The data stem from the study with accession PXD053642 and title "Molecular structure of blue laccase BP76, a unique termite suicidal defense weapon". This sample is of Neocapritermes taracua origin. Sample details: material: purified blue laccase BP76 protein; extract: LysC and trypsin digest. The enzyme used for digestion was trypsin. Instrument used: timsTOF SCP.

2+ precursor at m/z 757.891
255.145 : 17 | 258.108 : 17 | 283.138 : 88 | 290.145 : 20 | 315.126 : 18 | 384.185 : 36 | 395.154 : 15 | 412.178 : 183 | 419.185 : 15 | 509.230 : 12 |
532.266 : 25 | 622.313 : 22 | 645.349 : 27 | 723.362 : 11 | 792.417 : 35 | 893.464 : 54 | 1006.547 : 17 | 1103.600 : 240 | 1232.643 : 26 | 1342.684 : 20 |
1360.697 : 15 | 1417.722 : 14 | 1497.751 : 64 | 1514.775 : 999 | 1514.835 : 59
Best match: PGQEPITFLLEDR
Match probability: 99%
Other contenders: none in contention
Molecular formula: C68H107N17O22 | Theoretical neutral mass: 1513.7777 Da | Share of listed intensity explained: 94% | Residues the ladder does not order: D12-R13
Annotated peaks:
255.145 : 17 a3 | 258.108 : 17 int. QE | 283.138 : 88 b3 | 290.145 : 20 y2 | 315.126 : 18 int. GQE | 384.185 : 36 a4 | 395.154 : 15 b4-NH3 | 412.178 : 183 b4 | 419.185 : 15 y3 | 509.230 : 12 b5 |
532.266 : 25 y4 | 622.313 : 22 b6 | 645.349 : 27 y5 | 723.362 : 11 b7 | 792.417 : 35 y6 | 893.464 : 54 y7 | 1006.547 : 17 y8 | 1103.600 : 240 y9 | 1232.643 : 26 y10 | 1342.684 : 20 y11-H2O |
1360.697 : 15 y11 | 1417.722 : 14 y12 | 1497.751 : 64 unknown | 1514.775 : 999 precursor | 1514.835 : 59 unknown